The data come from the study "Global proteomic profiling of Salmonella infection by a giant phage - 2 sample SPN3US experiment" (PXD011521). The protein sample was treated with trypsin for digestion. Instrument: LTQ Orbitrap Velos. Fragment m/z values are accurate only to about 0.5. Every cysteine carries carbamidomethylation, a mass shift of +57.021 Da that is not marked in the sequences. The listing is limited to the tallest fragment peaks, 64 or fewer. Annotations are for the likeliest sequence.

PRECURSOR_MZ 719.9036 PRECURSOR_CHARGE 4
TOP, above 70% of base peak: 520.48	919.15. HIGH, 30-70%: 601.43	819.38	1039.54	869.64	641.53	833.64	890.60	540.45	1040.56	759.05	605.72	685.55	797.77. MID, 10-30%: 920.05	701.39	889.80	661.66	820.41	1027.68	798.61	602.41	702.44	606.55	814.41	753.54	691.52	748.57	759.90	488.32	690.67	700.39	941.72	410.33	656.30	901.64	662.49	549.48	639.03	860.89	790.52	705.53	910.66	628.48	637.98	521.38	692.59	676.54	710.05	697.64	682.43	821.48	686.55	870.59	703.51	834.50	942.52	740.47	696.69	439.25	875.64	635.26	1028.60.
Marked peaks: no assignments
First choice: unassigned